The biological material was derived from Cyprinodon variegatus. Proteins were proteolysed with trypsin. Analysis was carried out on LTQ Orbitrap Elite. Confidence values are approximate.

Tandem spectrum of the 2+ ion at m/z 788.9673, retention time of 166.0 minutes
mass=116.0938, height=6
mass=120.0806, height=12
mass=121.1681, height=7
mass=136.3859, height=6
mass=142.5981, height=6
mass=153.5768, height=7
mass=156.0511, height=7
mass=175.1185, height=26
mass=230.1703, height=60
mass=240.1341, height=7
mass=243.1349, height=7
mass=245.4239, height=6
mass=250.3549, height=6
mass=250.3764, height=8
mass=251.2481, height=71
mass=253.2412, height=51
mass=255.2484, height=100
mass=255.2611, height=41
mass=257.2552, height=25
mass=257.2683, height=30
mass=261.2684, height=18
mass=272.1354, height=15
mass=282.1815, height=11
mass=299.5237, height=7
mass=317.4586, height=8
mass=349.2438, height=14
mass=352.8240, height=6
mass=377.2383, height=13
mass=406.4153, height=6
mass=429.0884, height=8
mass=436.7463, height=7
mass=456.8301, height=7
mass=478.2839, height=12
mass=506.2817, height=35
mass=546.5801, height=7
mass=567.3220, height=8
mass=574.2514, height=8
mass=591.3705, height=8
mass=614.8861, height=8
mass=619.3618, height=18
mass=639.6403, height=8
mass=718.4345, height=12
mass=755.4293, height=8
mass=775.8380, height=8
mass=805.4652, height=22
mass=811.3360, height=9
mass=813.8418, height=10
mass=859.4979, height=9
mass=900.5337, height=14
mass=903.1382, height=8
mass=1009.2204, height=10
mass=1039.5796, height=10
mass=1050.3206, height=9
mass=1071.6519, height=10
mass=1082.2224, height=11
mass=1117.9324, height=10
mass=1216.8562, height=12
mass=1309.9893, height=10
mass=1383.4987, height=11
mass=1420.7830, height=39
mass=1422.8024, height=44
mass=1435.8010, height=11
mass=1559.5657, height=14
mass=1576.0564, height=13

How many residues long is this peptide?
12 residues long.

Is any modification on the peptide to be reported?
Yes, report a TMT 6/10/11-plex tag on the N-terminus.

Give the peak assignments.
| m/z | ion |
|---|---|
| 175.1185 | y1 +R |
| 859.4979 | y8 |
| 1071.6519 | y10 +IV |
| 377.2383 | b1 +(+229.16)-F |
| 506.2817 | b2 +E |
| 619.3618 | b3 +I |
| 718.4345 | b4 +V |
| 805.4652 | b5 +S |
| 272.1354 | y2-NH3 |
| 900.5337 | b6-H2O |
| 349.2438 | a1 |
| 478.2839 | a2 |
| 591.3705 | a3 |
| 120.0806 | immonium F |
| 230.1703 | whole tag |

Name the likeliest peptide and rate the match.
  (+229.16)-FEIVSLVGTLNR: near certain, 99%